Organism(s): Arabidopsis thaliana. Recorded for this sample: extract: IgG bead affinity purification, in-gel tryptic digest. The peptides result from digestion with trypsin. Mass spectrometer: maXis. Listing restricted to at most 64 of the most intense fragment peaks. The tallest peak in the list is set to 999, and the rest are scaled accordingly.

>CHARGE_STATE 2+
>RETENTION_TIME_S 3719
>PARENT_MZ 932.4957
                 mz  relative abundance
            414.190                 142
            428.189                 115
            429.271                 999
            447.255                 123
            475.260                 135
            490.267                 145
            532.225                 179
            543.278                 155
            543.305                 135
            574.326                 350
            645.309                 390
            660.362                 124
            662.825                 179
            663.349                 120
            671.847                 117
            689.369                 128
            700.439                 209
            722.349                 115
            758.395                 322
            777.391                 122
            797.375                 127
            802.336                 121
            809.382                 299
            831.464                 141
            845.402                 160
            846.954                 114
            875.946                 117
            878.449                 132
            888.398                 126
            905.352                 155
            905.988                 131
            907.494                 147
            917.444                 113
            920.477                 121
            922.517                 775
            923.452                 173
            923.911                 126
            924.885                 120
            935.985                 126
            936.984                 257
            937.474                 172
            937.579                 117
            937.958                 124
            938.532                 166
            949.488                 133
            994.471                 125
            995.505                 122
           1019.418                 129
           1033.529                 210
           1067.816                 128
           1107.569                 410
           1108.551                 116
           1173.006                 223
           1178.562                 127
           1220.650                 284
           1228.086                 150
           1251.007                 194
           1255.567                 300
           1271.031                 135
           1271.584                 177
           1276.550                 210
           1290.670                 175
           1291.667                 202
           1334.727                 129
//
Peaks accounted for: b4+ = 475.260 | b5+ = 574.326 | y6+ = 663.349 | b8+ = 831.464 | y9+ = 1033.529 | y12+ = 1290.670 | y12+ isotope = 1291.667
Sequence: LTM[Oxidation]LVSAVEQLQVMASK
Est. probability: 90%
PTMs: oxidation on M3; Elemental formula: C80H142N20O26S2; Share of listed intensity explained: 11%; Cleavages seen: 4 of 16; Measured neutral mass: 1862.977 Da; Order not shown by the fragments: L1-L4, S6-V8, E9-L11, Q12-K17